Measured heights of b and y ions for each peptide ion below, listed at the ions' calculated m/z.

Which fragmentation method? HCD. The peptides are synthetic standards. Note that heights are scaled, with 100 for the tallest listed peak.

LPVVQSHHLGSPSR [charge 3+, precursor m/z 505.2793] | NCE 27
175.119 : 4 y1
211.144 : 18 b2
310.213 : 4 b3
359.204 : 2 y3
377.204 : 17 y7++
445.733 : 4 y8++
446.236 : 3 y4
449.748 : 8 b8++
489.249 : 8 y9++
503.257 : 27 y5
553.279 : 23 y10++
602.813 : 82 y11++
616.341 : 20 y6
652.347 : 100 y12++
700.873 : 74 y13++
753.400 : 7 y7
761.430 : 2 b7

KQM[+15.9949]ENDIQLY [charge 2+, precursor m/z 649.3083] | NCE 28
182.081 : 33 y1
257.161 : 2 b2
295.165 : 47 y2
381.658 : 19 b6++
404.196 : 3 b3
423.224 : 4 y3
438.200 : 10 b7++
502.229 : 8 b8++
533.239 : 4 b4
558.771 : 8 b9++
647.282 : 4 b5
762.309 : 80 b6
875.393 : 59 b7
1003.451 : 100 b8
1116.535 : 13 b9

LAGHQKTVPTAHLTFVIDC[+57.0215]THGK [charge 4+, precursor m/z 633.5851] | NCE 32
147.113 : 35 y1
185.128 : 19 b2
204.134 : 16 y2
242.150 : 11 b3
301.639 : 14 y5++
341.193 : 14 y3
368.709 : 12 b7++
379.209 : 18 b4
415.695 : 21 y7++
418.243 : 50 b8++
442.241 : 15 y4
485.940 : 15 b14+++
566.287 : 17 y15+++
602.271 : 54 y5
621.341 : 46 b12++
632.993 : 23 y17+++
677.883 : 18 b13++
714.359 : 17 y12++
717.298 : 100 y6
728.407 : 39 b14++
736.410 : 14 b7
749.877 : 12 y13++
800.401 : 20 y14++
801.941 : 38 b15++
830.383 : 73 y7
848.927 : 63 y15++
851.475 : 54 b16++
929.451 : 34 y8
1076.519 : 15 y9
1104.616 : 13 b11
1177.567 : 20 y10

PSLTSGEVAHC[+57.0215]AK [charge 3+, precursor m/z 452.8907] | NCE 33
147.113 : 60 y1
185.092 : 53 b2
218.150 : 9 y2
258.123 : 18 y4++
293.642 : 16 y5++
298.176 : 8 b3
343.176 : 7 y6++
378.181 : 69 y3
399.224 : 11 b4
407.697 : 6 y7++
436.208 : 20 y8++
479.724 : 43 y9++
490.246 : 7 b10++
515.240 : 76 y4
530.248 : 50 y10++
543.277 : 17 b6
586.277 : 100 y5
586.790 : 17 y11++
630.306 : 26 y12++
672.320 : 27 b7
685.345 : 53 y6
814.388 : 12 y7
871.409 : 34 y8
958.441 : 56 y9
1059.489 : 41 y10

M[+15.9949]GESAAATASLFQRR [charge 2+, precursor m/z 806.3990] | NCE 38
175.119 : 100 y1
205.064 : 25 b2
334.107 : 22 b3
421.139 : 8 b4
439.254 : 13 y7++
560.815 : 16 y10++
596.333 : 14 y11++
606.347 : 9 y4
639.849 : 59 y12++
732.881 : 49 y14++
877.500 : 11 y7
978.548 : 13 y8
1049.585 : 13 y9
1120.622 : 8 y10

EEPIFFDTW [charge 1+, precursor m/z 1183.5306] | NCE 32
205.097 : 39 y1
259.092 : 100 b2
306.145 : 47 y2
356.145 : 56 b3
421.172 : 8 y3
469.229 : 28 b4
568.240 : 6 y4
616.298 : 28 b5
715.309 : 5 y5
763.366 : 7 b6
925.445 : 18 y7

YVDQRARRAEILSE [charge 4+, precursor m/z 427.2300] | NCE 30
148.060 : 66 y1
235.092 : 4 y2
263.139 : 7 b2
378.166 : 4 b3
415.886 : 100 b10+++
443.585 : 10 y11+++
445.236 : 6 b7++
453.581 : 52 b11+++
491.276 : 81 b12+++
514.950 : 44 y13+++
520.286 : 70 b13+++
623.326 : 14 b10++
679.868 : 23 b11++
736.410 : 12 b12++

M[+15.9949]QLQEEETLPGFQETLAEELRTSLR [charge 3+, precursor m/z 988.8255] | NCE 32
175.119 : 34 y1
276.101 : 39 b2
288.203 : 5 y2
389.185 : 39 b3
517.244 : 8 b4
644.865 : 5 y11++
646.286 : 5 b5
773.415 : 5 y13++
923.987 : 100 y16++
980.529 : 21 y17++
1031.052 : 29 y18++
1095.574 : 19 y19++
1160.095 : 28 y20++
1224.616 : 33 y21++
1288.646 : 27 y22++
1345.188 : 13 y23++

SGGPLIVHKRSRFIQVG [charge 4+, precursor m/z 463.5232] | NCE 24
145.061 : 25 b2
175.108 : 6 y2
202.082 : 9 b3
480.625 : 4 y12+++
481.780 : 37 y8++
518.319 : 3 y13+++
525.303 : 4 b6
545.828 : 5 y9++
550.670 : 58 y14+++
559.662 : 42 b15+++
569.677 : 87 y15+++
588.685 : 100 y16+++
592.685 : 8 b16+++
614.357 : 19 y10++
663.891 : 24 y11++
720.433 : 20 y12++
776.975 : 15 y13++

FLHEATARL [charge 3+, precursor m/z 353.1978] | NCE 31
132.102 : 13 y1
288.203 : 7 y2
359.240 : 39 y3
398.219 : 24 b3
399.217 : 64 y7++
455.759 : 5 y8++
460.288 : 42 y4
527.261 : 5 b4
531.325 : 49 y5
660.367 : 100 y6
797.426 : 6 y7

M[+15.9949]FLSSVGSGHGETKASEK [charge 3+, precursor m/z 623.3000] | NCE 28
147.113 : 13 y1
295.111 : 31 b2
408.195 : 27 b3
493.749 : 5 y9++
594.286 : 23 y12++
603.266 : 4 b12++
643.820 : 10 y13++
687.336 : 35 y14++
730.852 : 100 y15++
787.394 : 54 y16++
792.410 : 9 y7
849.431 : 6 y8
860.929 : 11 y17++